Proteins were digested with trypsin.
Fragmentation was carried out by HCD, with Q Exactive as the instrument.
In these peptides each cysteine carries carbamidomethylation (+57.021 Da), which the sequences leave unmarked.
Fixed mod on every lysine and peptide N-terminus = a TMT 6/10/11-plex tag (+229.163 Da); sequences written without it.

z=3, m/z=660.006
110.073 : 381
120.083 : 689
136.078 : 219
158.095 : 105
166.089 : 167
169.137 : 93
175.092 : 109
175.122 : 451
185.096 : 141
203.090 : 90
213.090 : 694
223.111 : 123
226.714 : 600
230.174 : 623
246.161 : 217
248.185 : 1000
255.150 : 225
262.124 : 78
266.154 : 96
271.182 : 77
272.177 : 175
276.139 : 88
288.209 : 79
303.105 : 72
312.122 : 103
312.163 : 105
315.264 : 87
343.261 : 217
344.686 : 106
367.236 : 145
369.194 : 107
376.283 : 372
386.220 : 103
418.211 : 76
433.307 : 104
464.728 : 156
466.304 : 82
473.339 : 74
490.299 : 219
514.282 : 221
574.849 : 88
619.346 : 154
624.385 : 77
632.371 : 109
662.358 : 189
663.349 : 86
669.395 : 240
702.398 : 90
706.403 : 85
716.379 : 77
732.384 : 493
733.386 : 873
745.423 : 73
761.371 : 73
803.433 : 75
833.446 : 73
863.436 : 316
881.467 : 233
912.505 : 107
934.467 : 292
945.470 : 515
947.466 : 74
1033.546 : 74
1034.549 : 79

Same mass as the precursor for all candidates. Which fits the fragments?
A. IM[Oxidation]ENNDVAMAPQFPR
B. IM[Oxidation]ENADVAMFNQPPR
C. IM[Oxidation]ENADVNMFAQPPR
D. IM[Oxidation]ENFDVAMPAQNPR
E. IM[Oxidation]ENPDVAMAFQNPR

Result: E, IM[Oxidation]ENPDVAMAFQNPR.

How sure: 0.99
Peaks accounted for: 175.122 = y1; 272.177 = y2; 386.220 = y3; 514.282 = y4; 732.384 = y6; 863.436 = y7; 934.467 = y8; 1033.546 = y9; 343.261 = b1; 490.299 = b2; 619.346 = b3; 733.386 = b4; 945.470 = b6; 158.095 = y1-17; 255.150 = y2-17; 369.194 = y3-17; 669.395 = b4-64; 881.467 = b6-64; 315.264 = a1; 175.092 = AM-28 internal; 185.096 = PD-28 internal; 203.090 = AM internal; 213.090 = PD internal; 276.139 = FQ internal; 312.163 = PDV internal; 120.083 = immonium F; 230.174 = tag ion; 1034.549 = y9 iso1